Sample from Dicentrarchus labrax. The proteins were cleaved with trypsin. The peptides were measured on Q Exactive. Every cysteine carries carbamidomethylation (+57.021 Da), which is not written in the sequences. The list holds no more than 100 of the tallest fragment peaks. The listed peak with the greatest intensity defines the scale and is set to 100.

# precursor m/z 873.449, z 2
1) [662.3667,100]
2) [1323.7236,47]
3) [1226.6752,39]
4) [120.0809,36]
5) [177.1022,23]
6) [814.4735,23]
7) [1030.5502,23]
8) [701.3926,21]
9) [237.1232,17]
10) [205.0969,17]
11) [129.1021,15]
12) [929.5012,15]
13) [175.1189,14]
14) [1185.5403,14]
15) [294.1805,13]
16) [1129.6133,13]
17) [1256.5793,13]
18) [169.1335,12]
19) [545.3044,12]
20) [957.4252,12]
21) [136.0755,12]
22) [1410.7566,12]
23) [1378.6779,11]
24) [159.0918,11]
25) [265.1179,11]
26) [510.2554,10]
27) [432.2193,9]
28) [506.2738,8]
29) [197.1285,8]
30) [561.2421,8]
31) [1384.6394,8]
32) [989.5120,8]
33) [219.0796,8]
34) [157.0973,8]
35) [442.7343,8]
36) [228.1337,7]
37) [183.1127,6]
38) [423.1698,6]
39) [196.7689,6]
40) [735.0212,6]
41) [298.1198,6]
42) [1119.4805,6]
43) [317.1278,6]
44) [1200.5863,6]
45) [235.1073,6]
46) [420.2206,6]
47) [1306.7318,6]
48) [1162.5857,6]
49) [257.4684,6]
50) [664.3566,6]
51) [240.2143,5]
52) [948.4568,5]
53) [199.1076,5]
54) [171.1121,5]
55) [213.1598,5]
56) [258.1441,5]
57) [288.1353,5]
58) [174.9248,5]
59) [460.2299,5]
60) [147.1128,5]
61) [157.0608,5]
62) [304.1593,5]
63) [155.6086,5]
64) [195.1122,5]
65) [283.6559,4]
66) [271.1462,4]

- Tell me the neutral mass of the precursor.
  1744.883 Da. Working: subtract the proton mass 1.00728 from the m/z, then multiply by 2.

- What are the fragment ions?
  175.1189,y1+ +R
304.1593,y2+ +E
432.2193,y3+ +Q
545.3044,y4+ +L
701.3926,y6+ +GV
814.4735,y7+ +I
929.5012,y8+ +D
1030.5502,y9+ +T
1129.6133,y10+ +V
1226.6752,y11+ +P
1323.7236,y12+ +P
662.3667,y12++
1410.7566,y13+ +S
205.0969,b2+ +GF
423.1698,b4+ +MS
177.1022,a2+
129.1021,internal-GV-CO
157.0973,internal-GV
169.1335,internal-PV-CO
171.1121,internal-IG
195.1122,internal-PP
197.1285,internal-PV
213.1598,internal-VL
219.0796,internal-MS
294.1805,internal-PPV
510.2554,internal-PPVTD
120.0809,immonium F

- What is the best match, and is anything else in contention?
  GFMSPPVTDIGVLQER
How sure: 99%
Runners-up: none
Another precursor seems to contribute: TYVQADIYDEFVER/2 at m/z 874.42, with b2+ 265.1179, y7+ 957.4252, y9+ 1185.5403, y10+ 1256.5793, y11+ 1384.6394